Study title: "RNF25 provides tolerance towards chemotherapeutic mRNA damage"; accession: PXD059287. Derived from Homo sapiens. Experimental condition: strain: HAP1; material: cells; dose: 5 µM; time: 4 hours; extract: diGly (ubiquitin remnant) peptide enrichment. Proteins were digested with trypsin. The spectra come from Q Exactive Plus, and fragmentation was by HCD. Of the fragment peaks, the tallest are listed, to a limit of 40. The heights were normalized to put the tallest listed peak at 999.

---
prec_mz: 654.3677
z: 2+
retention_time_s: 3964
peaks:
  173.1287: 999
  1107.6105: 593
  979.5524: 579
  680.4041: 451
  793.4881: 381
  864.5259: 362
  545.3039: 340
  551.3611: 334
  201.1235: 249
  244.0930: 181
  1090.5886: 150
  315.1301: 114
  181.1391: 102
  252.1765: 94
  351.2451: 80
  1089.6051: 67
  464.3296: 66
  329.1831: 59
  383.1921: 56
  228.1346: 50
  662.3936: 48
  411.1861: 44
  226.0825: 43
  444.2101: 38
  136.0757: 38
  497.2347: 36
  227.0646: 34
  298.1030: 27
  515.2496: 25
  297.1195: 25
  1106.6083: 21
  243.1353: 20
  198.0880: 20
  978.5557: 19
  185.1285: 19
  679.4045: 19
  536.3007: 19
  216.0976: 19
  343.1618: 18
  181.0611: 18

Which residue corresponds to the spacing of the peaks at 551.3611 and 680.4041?
The spacing comes out at 129.0430. That corresponds to glutamate (E), residue mass 129.0426.

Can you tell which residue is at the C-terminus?
That is arginine (R).

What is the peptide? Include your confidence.
* TVQDALESLVAR(+6)	confident, 99%

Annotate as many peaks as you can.
a2 (173.1287); y1 (181.1391); int AL (185.1285); b2 (201.1235); int QD-CO (216.0976); int VQ (228.1346); int LE (243.1353); int QD (244.0930); y2 (252.1765); int QDA (315.1301); b3 (329.1831); int VQD (343.1618); y3 (351.2451); b4 (444.2101); y4 (464.3296); b5-H2O (497.2347); b5 (515.2496); y10-H2O++ (545.3039); y5 (551.3611); y6-H2O (662.3936); y6 (680.4041); y7 (793.4881); y8 (864.5259); y9 (979.5524); y10-H2O (1089.6051); y10-NH3 (1090.5886); y10 (1107.6105)

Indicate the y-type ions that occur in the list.
y1, y2, y3, y4, y5, y6, y7, y8, y9 and y10.